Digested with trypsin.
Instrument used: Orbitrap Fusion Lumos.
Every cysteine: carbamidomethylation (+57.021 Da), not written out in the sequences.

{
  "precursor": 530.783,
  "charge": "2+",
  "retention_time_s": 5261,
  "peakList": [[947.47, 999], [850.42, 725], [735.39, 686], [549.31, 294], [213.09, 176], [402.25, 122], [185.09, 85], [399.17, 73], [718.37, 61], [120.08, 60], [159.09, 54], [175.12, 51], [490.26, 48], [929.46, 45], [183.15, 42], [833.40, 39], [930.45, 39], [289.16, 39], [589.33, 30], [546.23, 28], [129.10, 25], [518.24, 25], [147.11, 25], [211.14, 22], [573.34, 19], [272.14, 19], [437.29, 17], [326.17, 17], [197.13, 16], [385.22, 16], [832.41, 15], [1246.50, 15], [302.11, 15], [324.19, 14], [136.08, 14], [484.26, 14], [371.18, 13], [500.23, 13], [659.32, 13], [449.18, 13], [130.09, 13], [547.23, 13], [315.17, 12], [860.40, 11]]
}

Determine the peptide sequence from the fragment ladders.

The neutral mass is 1059.551 Da for the 2+ precursor at m/z 530.783.

y series, C-terminal end first, starting from the mass of water plus a proton (19.018):
y1 175.12: +156.10 = R
y2 289.16: +114.04 = N
y3 402.25: +113.09 = L/I
y4 549.31: +147.06 = F
y5 735.39: +186.08 = W
y6 850.42: +115.03 = D
y7 947.47: +97.05 = P
Taking the last y ion from MH+ leaves 113.09 = L/I

In the b series, reading runs from the N-terminus and begins at a proton (1.007):
b2 211.14: +210.13 = possibly L/I + P (order not shown)
b3 326.17: +115.03 = D
b5 659.32: +333.15 = possibly F + W (order not shown)
Subtract the last b ion from the whole peptide (MH+, less water): 383.23 = residues not identified by this step

The peptide in the match is IPDWFLNR, at 1059.550 Da by calculation. The mass differences alone cannot distinguish L from I.

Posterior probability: 99%
Matched peaks:
947.47 → y7
850.42 → y6
735.39 → y5
549.31 → y4
213.09 → int. PD
402.25 → y3
185.09 → int. PD-28
399.17 → int. PDW
718.37 → y5-17
120.08 → immonium F
159.09 → immonium W
175.12 → y1
929.46 → y7-18
183.15 → a2
833.40 → y6-17
930.45 → y7-17
289.16 → y2
546.23 → int. PDWF
211.14 → b2
272.14 → y2-17
326.17 → b3
385.22 → y3-17
832.41 → y6-18
302.11 → int. DW
659.32 → b5
449.18 → int. DWF